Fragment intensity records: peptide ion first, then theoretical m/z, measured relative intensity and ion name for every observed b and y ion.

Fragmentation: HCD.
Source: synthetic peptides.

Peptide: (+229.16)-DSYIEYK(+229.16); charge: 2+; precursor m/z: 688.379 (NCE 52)
345.197 (93.0) "b1"
376.276 (22.0) "y1"
432.229 (100.0) "b2"
539.339 (13.0) "y2"
595.292 (53.0) "b3"
668.382 (5.0) "y3"
708.377 (10.0) "b4"
837.419 (4.0) "b5"

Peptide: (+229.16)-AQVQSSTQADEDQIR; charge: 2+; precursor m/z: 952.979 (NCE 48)
175.119 (60.0) "y1"
288.203 (11.0) "y2"
301.207 (86.0) "b1"
416.262 (61.0) "y3"
429.266 (100.0) "b2"
528.334 (27.0) "b3"
531.289 (13.0) "y4"
656.393 (24.0) "b4"
660.331 (22.0) "y5"
743.425 (9.0) "b5"
775.358 (2.0) "y6"
830.457 (5.0) "b6"
846.395 (1.0) "y7"
931.505 (3.0) "b7"
974.454 (1.0) "y8"
1059.563 (2.0) "b8"
1249.566 (2.0) "y11"

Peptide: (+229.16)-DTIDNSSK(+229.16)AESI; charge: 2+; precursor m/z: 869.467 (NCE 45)
132.102 (2.0) "y1"
219.134 (3.0) "y2"
345.197 (100.0) "b1"
446.245 (68.0) "b2"
559.329 (19.0) "b3"
660.364 (6.0) "b8++"
674.356 (66.0) "b4"
695.883 (3.0) "b9++"
760.404 (6.0) "b10++"
776.472 (5.0) "y5"
788.399 (17.0) "b5"
863.504 (5.0) "y6"
875.431 (9.0) "b6"
950.536 (4.0) "y7"
962.463 (8.0) "b7"
1064.578 (5.0) "y8"
1179.605 (3.0) "y9"

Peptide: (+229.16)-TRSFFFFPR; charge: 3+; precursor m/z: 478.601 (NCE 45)
175.119 (100.0) "y1"
210.124 (4.2) "y3++"
244.163 (40.8) "b2++"
272.172 (71.8) "y2"
287.679 (19.7) "b3++"
331.218 (28.2) "b1"
357.192 (4.2) "y5++"
361.213 (29.6) "b4++"
419.240 (38.0) "y3"
434.748 (32.4) "b5++"
487.319 (4.2) "b2"
508.282 (12.7) "b6++"
566.309 (64.8) "y4"
574.351 (2.8) "b3"
713.377 (38.0) "y5"
721.419 (11.3) "b4"
860.445 (16.9) "y6"
868.488 (18.3) "b5"
947.477 (18.3) "y7"
1015.556 (4.2) "b6"

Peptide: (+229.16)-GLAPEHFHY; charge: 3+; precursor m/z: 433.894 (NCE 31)
182.081 (13.0) "y1"
287.192 (22.0) "b1"
302.137 (7.0) "y4++"
319.140 (29.0) "y2"
400.276 (81.0) "b2"
415.185 (10.0) "y6++"
417.737 (15.0) "b6++"
466.208 (10.0) "y3"
471.313 (100.0) "b3"
491.271 (3.0) "b7++"
603.267 (10.0) "y4"
697.408 (26.0) "b5"
732.310 (6.0) "y5"
829.363 (6.0) "y6"
834.467 (8.0) "b6"
900.400 (1.0) "y7"
981.536 (4.0) "b7"